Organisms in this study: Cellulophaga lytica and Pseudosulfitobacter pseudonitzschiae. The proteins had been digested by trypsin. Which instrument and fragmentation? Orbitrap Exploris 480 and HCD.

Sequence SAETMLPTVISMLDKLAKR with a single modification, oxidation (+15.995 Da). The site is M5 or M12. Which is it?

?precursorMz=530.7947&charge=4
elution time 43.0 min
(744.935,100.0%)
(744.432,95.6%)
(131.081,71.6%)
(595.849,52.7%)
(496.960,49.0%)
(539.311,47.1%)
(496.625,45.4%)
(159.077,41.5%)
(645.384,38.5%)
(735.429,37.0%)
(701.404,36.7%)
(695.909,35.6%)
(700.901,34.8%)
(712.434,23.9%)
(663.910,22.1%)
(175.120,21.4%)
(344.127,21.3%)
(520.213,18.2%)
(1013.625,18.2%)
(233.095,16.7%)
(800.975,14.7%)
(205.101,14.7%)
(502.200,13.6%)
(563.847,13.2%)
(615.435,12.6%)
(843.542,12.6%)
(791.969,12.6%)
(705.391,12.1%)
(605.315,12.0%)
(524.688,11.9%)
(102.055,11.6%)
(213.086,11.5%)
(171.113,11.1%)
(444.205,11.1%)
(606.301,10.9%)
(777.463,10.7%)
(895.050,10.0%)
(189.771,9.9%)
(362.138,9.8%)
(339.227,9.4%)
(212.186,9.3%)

Site = M12; peptide = SAETMLPTVISM(ox)LDKLAKR. Ion(s) y9++ at 539.311, y10++ at 595.849 and y13++ at 744.432: match for M12, no match for M5.

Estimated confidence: firm
Explained peaks: 102.06 immonium E, 131.08 a2, 159.08 b2, 175.12 y1, 205.10 int. TM-CO, 233.10 int. TM, 344.13 int. ETM-H2O, 362.14 int. ETM, 496.63 y13+++, 496.96 y13+++ M+1, 502.20 b5-H2O, 520.21 b5, 539.31 y9++, 595.85 y10++, 615.44 y5, 645.38 y11++, 663.91 y12-CH4SO++, 695.91 y12++, 712.43 y6-H2O, 735.43 y13-H2O++, 744.43 y13++, 744.94 y13++ M+1, 791.97 y14-H2O++, 800.98 y14++, 843.54 y7